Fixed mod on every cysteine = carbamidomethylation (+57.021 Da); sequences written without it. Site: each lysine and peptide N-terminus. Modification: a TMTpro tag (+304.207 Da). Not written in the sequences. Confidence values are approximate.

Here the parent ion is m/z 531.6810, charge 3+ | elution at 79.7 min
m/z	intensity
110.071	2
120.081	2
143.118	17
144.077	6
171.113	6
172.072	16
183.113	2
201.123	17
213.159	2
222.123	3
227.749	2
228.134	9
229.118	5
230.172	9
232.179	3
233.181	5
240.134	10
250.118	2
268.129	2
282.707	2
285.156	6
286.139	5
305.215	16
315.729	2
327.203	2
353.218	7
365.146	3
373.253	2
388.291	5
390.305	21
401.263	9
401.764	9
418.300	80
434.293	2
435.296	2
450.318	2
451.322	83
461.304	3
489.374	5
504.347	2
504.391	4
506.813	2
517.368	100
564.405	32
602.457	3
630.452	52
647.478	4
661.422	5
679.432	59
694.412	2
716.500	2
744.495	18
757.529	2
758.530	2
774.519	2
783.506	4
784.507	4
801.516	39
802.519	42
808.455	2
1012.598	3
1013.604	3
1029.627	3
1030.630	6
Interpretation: IVLNGIDLK
Probability correct: 0.99
PTMs: only the fixed ones
Cleavages seen: 8 of 8
Protein match: UDP-N-acetylglucosamine--peptide N-acetylglucosaminyltransferase 110 kDa subunit (OGT, O15294)
Species: Homo sapiens
Marked peaks: y1 451.322 | y2 564.405 | y2 2+ 282.707 | y3 679.432 | b1 418.300 | b2 517.368 | b3 630.452 | b4 744.495 | b5 801.516 | b7 1029.627 | y1-NH3 434.293 | y3-H2O 661.422 | b5-H2O 783.506 | b7-NH3 1012.598 | a1 390.305 | a2 489.374 | a3 602.457 | a4 716.500 | GI-CO internal 143.118 | NG-CO internal 144.077 | GI internal 171.113 | NG internal 172.072 | ID-CO internal 201.123 | VL internal 213.159 | LN internal 228.134 | ID internal 229.118 | LNG internal 285.156 | GID internal 286.139 | VLN internal 327.203 | whole tag 305.215 | b7-NH3 13C 1013.604

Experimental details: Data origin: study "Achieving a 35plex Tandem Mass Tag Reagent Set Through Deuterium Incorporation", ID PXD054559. The sample derives from Homo sapiens. Cell lysis in 8 M urea/EPPS, reduction (TCEP), alkylation (iodoacetamide), chloroform-methanol precipitation, Lys-C/trypsin digestion, TMTpro/TMTproD labelling with bridge channel, pooling, Sep-Pak desalting; Orbitrap Exploris 480 / Eclipse LC-MS/MS. Conditions of this sample: material: cells. Enzyme: trypsin. Ion dissociation was performed by HCD.